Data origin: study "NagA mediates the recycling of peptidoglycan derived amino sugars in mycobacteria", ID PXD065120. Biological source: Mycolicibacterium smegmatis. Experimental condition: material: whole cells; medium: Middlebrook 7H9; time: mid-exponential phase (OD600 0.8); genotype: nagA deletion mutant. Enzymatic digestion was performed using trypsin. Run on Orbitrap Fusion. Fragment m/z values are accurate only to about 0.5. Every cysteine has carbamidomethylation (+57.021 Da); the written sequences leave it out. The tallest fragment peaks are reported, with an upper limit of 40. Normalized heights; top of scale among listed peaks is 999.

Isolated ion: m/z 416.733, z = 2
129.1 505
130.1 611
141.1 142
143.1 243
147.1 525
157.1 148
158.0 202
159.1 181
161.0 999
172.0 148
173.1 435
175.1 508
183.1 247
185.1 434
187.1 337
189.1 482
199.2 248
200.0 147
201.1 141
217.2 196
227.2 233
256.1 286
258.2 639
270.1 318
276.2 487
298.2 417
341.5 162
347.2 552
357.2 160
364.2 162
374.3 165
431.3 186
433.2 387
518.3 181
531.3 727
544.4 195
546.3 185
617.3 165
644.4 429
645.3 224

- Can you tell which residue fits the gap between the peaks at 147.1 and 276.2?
  The step is 129.1; glutamate (E) has residue mass 129.0 and matches it.

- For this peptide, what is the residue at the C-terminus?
  That is lysine (K).

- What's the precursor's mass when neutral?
  (m/z − 1.00728) × 2 = 831.451 Da.

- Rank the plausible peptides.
    GMLLAAEK	confident

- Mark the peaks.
  129.1 [y1-H2O], 147.1 [y1], 161.0 [a2], 189.1 [b2], 276.2 [y2], 347.2 [y3], 531.3 [y5], 644.4 [y6], 645.3 [y6 M+1]

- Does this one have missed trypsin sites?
  No, none.

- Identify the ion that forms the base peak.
  Ion: a2. m/z: 161.0. Corresponds to the first 2 residues (GM), charge 1+, minus CO.

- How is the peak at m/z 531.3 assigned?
  The annotation at m/z 531.3 is y5, which stands for the last 5 residues (LAAEK), charge 1+.